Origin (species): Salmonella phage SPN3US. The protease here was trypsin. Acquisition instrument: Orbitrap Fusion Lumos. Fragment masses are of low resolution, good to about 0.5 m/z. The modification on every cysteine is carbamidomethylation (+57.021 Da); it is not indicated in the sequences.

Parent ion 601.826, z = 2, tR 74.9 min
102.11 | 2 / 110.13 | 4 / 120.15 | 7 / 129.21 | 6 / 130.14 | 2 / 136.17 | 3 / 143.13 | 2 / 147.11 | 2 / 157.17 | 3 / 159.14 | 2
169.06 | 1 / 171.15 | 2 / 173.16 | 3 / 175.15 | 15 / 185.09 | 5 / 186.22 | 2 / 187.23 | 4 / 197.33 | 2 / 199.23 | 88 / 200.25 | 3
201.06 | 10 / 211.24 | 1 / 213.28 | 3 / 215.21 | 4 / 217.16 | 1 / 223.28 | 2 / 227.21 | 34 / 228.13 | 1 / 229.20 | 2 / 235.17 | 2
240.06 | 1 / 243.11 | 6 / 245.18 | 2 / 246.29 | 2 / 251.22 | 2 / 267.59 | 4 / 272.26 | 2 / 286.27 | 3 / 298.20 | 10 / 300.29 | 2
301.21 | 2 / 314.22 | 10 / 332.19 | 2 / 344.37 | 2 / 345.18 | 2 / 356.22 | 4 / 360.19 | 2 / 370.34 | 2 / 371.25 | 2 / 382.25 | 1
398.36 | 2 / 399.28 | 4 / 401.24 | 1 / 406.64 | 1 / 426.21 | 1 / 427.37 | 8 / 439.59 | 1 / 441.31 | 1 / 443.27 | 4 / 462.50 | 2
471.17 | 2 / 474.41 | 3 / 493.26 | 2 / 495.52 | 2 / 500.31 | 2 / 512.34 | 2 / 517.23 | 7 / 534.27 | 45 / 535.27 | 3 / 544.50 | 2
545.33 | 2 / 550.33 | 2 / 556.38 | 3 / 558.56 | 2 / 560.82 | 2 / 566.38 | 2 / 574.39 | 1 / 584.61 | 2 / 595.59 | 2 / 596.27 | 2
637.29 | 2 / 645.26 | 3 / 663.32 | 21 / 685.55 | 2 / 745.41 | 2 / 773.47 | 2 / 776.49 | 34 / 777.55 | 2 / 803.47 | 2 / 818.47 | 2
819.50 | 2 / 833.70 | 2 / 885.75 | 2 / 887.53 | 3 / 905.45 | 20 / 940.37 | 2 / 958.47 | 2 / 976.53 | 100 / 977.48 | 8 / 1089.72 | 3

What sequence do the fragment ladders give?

From precursor m/z 601.826 and charge 2+, the neutral mass comes to 1201.637 Da.

y series read C-terminus first; origin at water plus a proton (19.018):
y1 175.15: +156.13 = R
y 534.27: +359.12 = unidentified residues
y 663.32: +129.05 = E
y 776.49: +113.17 = L/I
y 905.45: +128.96 = E
y 976.53: +71.08 = A
y 1089.72: +113.19 = L/I
Intact peptide (MH+) less the final y ion: 112.92 = L/I

Start at 1.007 (a proton) and follow the b series from the N-terminus:
b2 227.21: +226.20 = a gap (could be E + P, or L/I + L/I, in either order)
b3 298.20: +70.99 = A
b4 427.37: +129.17 = E

From these steps alone: LLAELE(359.12 Da)R. L = Leu or Ile.

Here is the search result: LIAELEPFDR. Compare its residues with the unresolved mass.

Gap 359.12 -> PFD (359.148)
Its calculated mass is 1201.634 Da, and the precursor gives 1201.637.

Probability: 0.99
Identified fragments:
y1+	175.15
y4+	534.27
y5+	663.32
y6+	776.49
y7+	905.45
y8+	976.53
y9+	1089.72
b2+	227.21
b3+	298.20
b4+	427.37
y1-H2O+	157.17
y2-H2O+	272.26
y4-NH3+	517.23
y5-H2O+	645.26
y7-H2O+	887.53
a2+	199.23
a4+	399.28
a5+	512.34
imm. F	120.15
y4+ M+1	535.27
y6+ M+1	777.55
y8+ M+1	977.48